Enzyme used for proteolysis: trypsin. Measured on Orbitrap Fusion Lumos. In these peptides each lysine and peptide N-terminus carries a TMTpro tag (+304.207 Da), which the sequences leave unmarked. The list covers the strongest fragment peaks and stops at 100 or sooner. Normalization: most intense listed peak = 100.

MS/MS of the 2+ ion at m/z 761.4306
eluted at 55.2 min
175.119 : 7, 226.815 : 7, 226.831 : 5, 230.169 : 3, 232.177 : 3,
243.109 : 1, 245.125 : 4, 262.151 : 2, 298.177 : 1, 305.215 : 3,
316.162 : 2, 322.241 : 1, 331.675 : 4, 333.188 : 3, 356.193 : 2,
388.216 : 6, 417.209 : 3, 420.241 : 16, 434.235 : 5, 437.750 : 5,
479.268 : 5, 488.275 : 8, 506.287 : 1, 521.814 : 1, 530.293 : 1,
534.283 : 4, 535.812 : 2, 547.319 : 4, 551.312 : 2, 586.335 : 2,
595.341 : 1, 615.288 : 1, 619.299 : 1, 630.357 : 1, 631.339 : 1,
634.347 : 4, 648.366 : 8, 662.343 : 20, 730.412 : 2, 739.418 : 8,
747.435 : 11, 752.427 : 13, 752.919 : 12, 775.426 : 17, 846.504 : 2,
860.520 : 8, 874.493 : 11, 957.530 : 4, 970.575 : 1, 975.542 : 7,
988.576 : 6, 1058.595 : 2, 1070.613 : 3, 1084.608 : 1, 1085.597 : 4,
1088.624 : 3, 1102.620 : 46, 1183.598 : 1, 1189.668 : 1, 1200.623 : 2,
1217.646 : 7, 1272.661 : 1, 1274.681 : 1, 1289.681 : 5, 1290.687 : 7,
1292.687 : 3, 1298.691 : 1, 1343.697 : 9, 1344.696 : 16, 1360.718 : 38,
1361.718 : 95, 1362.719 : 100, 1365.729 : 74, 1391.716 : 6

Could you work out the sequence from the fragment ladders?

Precursor: m/z 761.4306; charge: 2+; neutral mass: 1520.847 Da.

From a start of water plus a proton (19.018), the y ions read from the C-terminal end:
y1 175.119: +156.101 = R
y2 262.151: +87.032 = S
y3 333.188: +71.037 = A
y4 434.235: +101.047 = T
y5 547.319: +113.084 = L/I
y6 648.366: +101.047 = T
y7 747.435: +99.069 = V
y8 860.520: +113.085 = L/I
y9 988.576: +128.056 = Q
y10 1102.620: +114.044 = N
From the final y ion to the full peptide (MH+): 419.23 = D with the terminal +304.21

We read the b series from the N-terminus, starting from a proton (1.007):
b1 420.241: +419.234 = D with the terminal +304.21
b2 534.283: +114.042 = N
b3 662.343: +128.060 = Q
b4 775.426: +113.083 = L/I
b5 874.493: +99.067 = V
b6 975.542: +101.049 = T
b7 1088.624: +113.082 = L/I
b8 1189.668: +101.044 = T
Subtract the last b ion from the whole peptide (MH+, less water): 314.18 = an unresolved gap

Peptide match DNQIVTLTASR; calc. mass 1520.848 Da. These steps cannot tell L from I.

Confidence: 99%
Assigned peaks: 175.119 y1, 245.125 y2-NH3, 262.151 y2, 305.215 tag ion, 316.162 y3-NH3, 333.188 y3, 356.193 internal NQI, 417.209 y4-NH3, 420.241 b1, 434.235 y4, 506.287 a2, 530.293 y5-NH3, 534.283 b2, 547.319 y5, 630.357 y6-H2O, 631.339 y6-NH3, 634.347 a3, 648.366 y6, 662.343 b3, 730.412 y7-NH3, 747.435 y7, 752.427 prec-H2O++, 752.919 prec-NH3++, 775.426 b4, 846.504 a5, 860.520 y8, 874.493 b5, 957.530 b6-H2O, 970.575 y9-H2O, 975.542 b6, 988.576 y9, 1070.613 b7-H2O, 1084.608 y10-H2O, 1085.597 y10-NH3, 1088.624 b7, 1102.620 y10, 1189.668 b8